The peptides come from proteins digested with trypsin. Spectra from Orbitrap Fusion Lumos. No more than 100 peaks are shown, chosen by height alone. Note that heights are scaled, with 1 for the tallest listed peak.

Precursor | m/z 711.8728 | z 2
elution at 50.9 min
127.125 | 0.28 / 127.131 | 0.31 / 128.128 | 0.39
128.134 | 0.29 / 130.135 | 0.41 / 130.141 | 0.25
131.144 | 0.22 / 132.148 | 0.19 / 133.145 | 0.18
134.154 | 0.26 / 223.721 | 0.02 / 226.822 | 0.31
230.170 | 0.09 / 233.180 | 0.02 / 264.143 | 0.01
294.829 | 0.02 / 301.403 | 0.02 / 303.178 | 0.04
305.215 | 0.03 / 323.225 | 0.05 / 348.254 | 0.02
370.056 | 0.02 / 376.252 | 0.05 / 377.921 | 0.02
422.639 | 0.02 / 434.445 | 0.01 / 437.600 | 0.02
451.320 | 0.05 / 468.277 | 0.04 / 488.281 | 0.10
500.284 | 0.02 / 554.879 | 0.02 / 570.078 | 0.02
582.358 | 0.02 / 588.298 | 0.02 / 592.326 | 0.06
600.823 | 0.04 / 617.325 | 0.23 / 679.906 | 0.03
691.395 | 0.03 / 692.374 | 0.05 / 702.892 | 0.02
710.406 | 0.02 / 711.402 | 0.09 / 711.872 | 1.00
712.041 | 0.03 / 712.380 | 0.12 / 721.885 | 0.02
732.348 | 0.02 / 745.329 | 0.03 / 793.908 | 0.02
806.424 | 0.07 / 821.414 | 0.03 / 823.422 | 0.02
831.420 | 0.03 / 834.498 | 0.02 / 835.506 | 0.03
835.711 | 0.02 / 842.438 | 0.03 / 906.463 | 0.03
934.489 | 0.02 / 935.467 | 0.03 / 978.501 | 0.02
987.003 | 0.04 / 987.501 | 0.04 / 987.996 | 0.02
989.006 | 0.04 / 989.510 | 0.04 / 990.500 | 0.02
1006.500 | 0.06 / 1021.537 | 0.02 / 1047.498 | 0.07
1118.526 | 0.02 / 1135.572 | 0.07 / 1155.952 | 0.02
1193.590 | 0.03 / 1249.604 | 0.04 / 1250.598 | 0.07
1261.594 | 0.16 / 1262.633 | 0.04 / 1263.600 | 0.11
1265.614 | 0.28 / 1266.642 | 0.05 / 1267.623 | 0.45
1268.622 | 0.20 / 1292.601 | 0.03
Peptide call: [TMTpro]-ASEVDEALQ[Deamidated]R, 85%
Elemental formula: C53[13C]7H100N14[15N]2O23; Cleavages seen: 6 of 9; Order taken from the database: S2-E3, L8-R10
Labelled peaks: parent(2+) at 711.872, reporter ion at 130.135, reporter ion at 128.128, reporter ion at 127.131, reporter ion at 128.134, reporter ion at 127.125, reporter ion at 134.154, reporter ion at 130.141, y5 at 617.325, reporter ion at 131.144, reporter ion at 132.148, reporter ion at 133.145, y4 at 488.281, b5 at 806.424, y9 at 1047.498, b7 at 1006.500, b3 at 592.326, b1 at 376.252, b6 at 935.467, y7 at 831.420, tag ion at 305.215, b4 at 691.395, y6 at 732.348, a1 at 348.254, a7 at 978.501